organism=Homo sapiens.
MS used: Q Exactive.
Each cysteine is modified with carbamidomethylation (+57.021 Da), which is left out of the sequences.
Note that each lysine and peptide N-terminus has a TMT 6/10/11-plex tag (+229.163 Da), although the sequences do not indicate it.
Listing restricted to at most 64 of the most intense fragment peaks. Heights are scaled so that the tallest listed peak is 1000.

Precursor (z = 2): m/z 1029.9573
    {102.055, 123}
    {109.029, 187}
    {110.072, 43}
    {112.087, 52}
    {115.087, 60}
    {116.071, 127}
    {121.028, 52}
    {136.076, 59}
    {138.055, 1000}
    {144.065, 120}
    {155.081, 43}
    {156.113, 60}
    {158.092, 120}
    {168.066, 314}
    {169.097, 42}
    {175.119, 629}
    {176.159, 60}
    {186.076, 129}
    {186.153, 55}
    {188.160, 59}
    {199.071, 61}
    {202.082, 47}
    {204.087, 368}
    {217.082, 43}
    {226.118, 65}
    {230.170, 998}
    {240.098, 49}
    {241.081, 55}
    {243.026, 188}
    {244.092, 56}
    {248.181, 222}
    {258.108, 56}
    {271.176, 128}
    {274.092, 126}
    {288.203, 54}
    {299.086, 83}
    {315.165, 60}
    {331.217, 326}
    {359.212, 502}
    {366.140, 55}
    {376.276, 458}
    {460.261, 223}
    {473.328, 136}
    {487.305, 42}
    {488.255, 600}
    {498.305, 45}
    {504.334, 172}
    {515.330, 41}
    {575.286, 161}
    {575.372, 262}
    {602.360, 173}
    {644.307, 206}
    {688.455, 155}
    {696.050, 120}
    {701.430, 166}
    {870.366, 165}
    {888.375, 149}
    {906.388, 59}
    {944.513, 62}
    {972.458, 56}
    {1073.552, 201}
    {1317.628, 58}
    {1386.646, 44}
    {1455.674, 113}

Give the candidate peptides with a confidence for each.
  EESS(+79.97)EDENEVSNILR - confident

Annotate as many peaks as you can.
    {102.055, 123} [E immonium]
    {109.029, 187} [none]
    {110.072, 43} [none]
    {112.087, 52} [R-NH3 immonium]
    {115.087, 60} [none]
    {116.071, 127} [none]
    {121.028, 52} [none]
    {136.076, 59} [none]
    {138.055, 1000} [none]
    {144.065, 120} [none]
    {155.081, 43} [none]
    {156.113, 60} [none]
    {158.092, 120} [y(1)-NH3]
    {168.066, 314} [none]
    {169.097, 42} [none]
    {175.119, 629} [y(1)]
    {176.159, 60} [none]
    {186.076, 129} [none]
    {186.153, 55} [none]
    {188.160, 59} [none]
    {199.071, 61} [none]
    {202.082, 47} [none]
    {204.087, 368} [none]
    {217.082, 43} [none]
    {226.118, 65} [none]
    {230.170, 998} [cleaved tag]
    {240.098, 49} [none]
    {241.081, 55} [none]
    {243.026, 188} [none]
    {244.092, 56} [none]
    {248.181, 222} [none]
    {258.108, 56} [none]
    {271.176, 128} [y(2)-NH3]
    {274.092, 126} [none]
    {288.203, 54} [y(2)]
    {299.086, 83} [none]
    {315.165, 60} [internal-SNI]
    {331.217, 326} [a(1)]
    {359.212, 502} [b(1)]
    {366.140, 55} [none]
    {376.276, 458} [none]
    {460.261, 223} [a(2)]
    {473.328, 136} [none]
    {487.305, 42} [none]
    {488.255, 600} [b(2)]
    {498.305, 45} [y(4)-NH3]
    {504.334, 172} [none]
    {515.330, 41} [y(4)]
    {575.286, 161} [b(3)]
    {575.372, 262} [none]
    {602.360, 173} [y(5)]
    {644.307, 206} [b(4)-H3PO4]
    {688.455, 155} [none]
    {696.050, 120} [none]
    {701.430, 166} [y(6)]
    {870.366, 165} [none]
    {888.375, 149} [b(6)-H3PO4]
    {906.388, 59} [none]
    {944.513, 62} [y(8)]
    {972.458, 56} [none]
    {1073.552, 201} [y(9)]
    {1317.628, 58} [y(11)]
    {1386.646, 44} [y(12)-H3PO4]
    {1455.674, 113} [none]

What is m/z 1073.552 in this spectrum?
The ion y(9) accounts for m/z 1073.552: the last 9 residues (ENEVSNILR), charge 1+.

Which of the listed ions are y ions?
y1, y2, y4, y5, y6, y8, y9 and y11.

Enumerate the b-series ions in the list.
b1, b2 and b3.